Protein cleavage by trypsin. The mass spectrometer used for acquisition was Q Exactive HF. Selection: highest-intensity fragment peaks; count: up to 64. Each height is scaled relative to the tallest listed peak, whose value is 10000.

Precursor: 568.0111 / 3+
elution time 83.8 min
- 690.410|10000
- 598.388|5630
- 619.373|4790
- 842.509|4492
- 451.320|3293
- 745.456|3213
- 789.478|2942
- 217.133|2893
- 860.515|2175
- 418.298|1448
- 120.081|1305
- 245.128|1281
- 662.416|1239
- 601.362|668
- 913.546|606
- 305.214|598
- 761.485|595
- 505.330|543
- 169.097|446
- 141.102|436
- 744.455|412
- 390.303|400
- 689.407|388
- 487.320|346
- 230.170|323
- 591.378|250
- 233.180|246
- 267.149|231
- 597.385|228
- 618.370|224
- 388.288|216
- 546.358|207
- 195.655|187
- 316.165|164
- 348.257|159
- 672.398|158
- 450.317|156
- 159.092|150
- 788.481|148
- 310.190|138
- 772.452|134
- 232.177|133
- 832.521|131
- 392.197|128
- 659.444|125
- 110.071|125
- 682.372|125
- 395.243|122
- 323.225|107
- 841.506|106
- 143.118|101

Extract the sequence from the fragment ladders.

Given a precursor m/z of 568.0111 and a charge of 3+, the neutral mass equals 1701.011 Da.

Start at 19.018 (water plus a proton) and follow the y series from the C-terminus:
y1 451.320: +432.302 = K(+304.21)
y2 598.388: +147.068 = F
y3 745.456: +147.068 = F
y4 842.509: +97.053 = P
y5 913.546: +71.037 = A
How far from the last y ion to MH+? 788.47 = residues not identified by this step

b ladder (N-terminus first), start = proton (1.007):
b1 418.298: +417.291 = L/I with the terminal +304.21
b2 505.330: +87.032 = S
b3 619.373: +114.043 = N
b4 690.410: +71.037 = A
b5 789.478: +99.068 = V
b6 860.515: +71.037 = A

The matched sequence, (+304.21)-ISNAVAPFFK(+304.21), has a theoretical mass of 1701.011 Da. These steps cannot tell L from I.

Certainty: 99%
Annotated peaks: 120.081 (immonium F), 141.102 (internal AP-CO), 169.097 (internal AP), 217.133 (internal PF-CO), 245.128 (internal PF), 305.214 (intact tag), 316.165 (internal APF), 390.303 (a1), 392.197 (internal PFF), 418.298 (b1), 451.320 (y1), 487.320 (b2-H2O), 505.330 (b2), 591.378 (a3), 598.388 (y2), 601.362 (b3-H2O), 619.373 (b3), 662.416 (a4), 672.398 (b4-H2O), 690.410 (b4), 745.456 (y3), 761.485 (a5), 772.452 (b5-NH3), 789.478 (b5), 832.521 (a6), 842.509 (y4), 860.515 (b6), 913.546 (y5)